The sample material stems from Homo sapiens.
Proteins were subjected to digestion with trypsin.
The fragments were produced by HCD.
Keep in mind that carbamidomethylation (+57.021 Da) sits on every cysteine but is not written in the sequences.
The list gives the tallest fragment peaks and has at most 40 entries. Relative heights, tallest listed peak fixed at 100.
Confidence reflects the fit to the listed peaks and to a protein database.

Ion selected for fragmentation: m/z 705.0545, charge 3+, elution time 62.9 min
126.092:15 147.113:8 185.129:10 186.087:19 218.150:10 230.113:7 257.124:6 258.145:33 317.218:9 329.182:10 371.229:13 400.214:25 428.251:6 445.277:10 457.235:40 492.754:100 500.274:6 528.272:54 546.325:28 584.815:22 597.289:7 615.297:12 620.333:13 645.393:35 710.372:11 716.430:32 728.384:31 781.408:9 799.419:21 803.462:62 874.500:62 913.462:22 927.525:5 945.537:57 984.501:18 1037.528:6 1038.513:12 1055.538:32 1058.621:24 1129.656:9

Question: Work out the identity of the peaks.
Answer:
| m/z | ion |
|---|---|
| 492.754 | b9 2+ |
| 803.462 | y8 |
| 874.500 | y9 |
| 945.537 | y10 |
| 528.272 | b10 2+ |
| 457.235 | b8 2+ |
| 645.393 | y6 |
| 258.145 | b2 |
| 716.430 | y7 |
| 1055.538 | b10 |
| 728.384 | b6 |
| 546.325 | y5 |
| 400.214 | b7 2+ |
| 1058.621 | y11 |
| 584.815 | b11 2+ |
| 913.462 | b8 |
| 799.419 | b7 |
| 186.087 | int. AN |
| 984.501 | b9 |
| 620.333 | b12 2+ |
| 371.229 | b3 |
| 615.297 | b5 |
| 1038.513 | b10-NH3 |
| 710.372 | b6-H2O |
| 445.277 | y4 |
| 218.150 | y2 |
| 185.129 | int. IA |
| 329.182 | int. VTQ |
| 317.218 | y3 |
| 1129.656 | y12 |
| 781.408 | b7-H2O |
| 147.113 | y1 |
| 230.113 | int. TQ |
| 597.289 | b5-H2O |
| 428.251 | y4-NH3 |
| 257.124 | int. ANA |
| 1037.528 | b10-H2O |
| 500.274 | b4 |
| 927.525 | y10-H2O |

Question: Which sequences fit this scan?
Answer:
1. (+42.01)-SKLEDIANAALAASAVTQVAK, probability 99%

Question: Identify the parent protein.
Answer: Sec1 family domain-containing protein 1 (SCFD1, Q8WVM8), residues 125 to 145.